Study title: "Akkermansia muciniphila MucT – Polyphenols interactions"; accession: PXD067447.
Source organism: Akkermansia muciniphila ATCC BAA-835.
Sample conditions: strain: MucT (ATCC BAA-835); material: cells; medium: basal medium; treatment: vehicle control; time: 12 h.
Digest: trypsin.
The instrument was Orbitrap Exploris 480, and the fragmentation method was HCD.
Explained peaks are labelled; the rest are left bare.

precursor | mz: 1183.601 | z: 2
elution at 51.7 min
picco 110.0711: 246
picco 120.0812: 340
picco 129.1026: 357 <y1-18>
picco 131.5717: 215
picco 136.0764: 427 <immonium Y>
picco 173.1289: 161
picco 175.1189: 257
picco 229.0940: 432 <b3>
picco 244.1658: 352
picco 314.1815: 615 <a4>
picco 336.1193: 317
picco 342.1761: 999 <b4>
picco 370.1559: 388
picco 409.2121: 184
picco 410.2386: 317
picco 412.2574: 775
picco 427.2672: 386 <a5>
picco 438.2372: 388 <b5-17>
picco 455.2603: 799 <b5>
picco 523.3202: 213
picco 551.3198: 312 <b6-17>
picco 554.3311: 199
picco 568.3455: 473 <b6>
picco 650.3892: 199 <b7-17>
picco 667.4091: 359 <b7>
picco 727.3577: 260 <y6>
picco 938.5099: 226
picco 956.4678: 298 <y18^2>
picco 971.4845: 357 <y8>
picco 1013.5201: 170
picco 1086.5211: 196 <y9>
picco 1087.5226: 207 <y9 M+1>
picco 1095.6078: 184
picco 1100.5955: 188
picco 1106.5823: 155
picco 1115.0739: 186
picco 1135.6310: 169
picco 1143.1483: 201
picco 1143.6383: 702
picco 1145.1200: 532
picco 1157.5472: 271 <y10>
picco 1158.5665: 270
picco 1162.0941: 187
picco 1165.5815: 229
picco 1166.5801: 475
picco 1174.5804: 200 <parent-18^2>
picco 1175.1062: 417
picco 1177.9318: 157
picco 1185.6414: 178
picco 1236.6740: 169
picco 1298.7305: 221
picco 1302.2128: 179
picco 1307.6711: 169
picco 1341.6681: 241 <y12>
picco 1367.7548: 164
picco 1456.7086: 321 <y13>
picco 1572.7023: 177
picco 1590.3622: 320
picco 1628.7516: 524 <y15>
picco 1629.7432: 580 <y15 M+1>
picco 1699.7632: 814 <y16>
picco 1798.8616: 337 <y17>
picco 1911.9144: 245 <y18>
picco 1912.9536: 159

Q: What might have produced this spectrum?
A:
* GGNIILVAGDDAIADMLASRYCK, 99%

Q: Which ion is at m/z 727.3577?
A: The ion y6 accounts for m/z 727.3577: the last 6 residues (ASRYCK), charge 1+.

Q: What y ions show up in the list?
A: y6, y8, y9, y10, y12, y13, y15, y16, y17 and y18.

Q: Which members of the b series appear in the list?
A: b3, b4, b5, b6 and b7.

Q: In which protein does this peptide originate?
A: ROK family protein (Amuc_0590, B2UPF0), residues 83 to 105.